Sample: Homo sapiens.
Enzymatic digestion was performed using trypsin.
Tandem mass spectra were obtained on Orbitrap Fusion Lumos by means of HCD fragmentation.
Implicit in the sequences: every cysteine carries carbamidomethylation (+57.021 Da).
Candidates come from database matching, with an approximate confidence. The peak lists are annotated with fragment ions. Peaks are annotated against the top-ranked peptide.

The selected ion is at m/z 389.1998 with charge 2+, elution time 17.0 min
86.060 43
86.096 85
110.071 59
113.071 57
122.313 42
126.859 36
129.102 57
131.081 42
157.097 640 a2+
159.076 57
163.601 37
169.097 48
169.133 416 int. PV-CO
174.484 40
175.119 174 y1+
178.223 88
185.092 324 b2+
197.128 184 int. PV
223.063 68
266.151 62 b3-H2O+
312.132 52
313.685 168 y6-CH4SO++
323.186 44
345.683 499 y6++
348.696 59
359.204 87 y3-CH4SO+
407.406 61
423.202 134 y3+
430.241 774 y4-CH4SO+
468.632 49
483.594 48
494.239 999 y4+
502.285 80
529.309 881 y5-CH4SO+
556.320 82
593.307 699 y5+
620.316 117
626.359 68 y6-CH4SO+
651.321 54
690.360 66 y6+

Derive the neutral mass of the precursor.
776.385 Da, found by subtracting 1.00728 from the m/z and multiplying the difference by 2.

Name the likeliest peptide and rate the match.
SPVAM[Oxidation]TR
Assignment confidence: 99%
Not ruled out: none found

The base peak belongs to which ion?
m/z 494.239 is y4+: the last 4 residues (AMTR), charge 1+.